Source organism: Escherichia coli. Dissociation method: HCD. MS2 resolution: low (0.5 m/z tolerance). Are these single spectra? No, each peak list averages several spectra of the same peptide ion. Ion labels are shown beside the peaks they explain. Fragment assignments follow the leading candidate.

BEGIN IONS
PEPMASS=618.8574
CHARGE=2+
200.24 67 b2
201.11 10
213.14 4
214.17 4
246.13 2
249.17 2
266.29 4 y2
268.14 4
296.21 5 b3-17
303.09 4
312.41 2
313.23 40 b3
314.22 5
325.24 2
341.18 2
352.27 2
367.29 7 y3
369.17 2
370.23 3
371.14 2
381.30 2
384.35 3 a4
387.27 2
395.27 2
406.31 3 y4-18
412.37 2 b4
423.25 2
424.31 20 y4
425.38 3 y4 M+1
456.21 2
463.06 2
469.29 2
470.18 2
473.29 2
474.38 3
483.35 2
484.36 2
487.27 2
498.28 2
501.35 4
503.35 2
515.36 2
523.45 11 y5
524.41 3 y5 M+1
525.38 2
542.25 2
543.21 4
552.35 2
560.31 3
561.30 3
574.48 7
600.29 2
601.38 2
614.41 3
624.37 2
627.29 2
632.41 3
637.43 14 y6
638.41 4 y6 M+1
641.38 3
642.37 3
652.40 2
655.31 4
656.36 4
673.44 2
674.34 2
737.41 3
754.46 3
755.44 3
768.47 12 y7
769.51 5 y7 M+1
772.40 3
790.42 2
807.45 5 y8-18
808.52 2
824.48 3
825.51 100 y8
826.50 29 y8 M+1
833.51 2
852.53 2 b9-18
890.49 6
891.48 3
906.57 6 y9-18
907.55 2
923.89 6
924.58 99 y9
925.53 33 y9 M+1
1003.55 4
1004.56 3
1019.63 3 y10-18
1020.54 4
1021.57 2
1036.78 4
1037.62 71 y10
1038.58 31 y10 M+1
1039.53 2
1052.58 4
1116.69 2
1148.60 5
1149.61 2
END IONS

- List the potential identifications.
  1. AQIVGMNVGTL(+6)K [almost certain, 99%]

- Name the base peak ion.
  What appears at m/z 825.51 is y8, namely the last 8 residues (GMNVGTLK), charge 1+.

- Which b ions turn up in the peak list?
  b2, b3 and b4.

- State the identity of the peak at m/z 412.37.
  At m/z 412.37 the ion is b4, which denotes the first 4 residues (AQIV), charge 1+.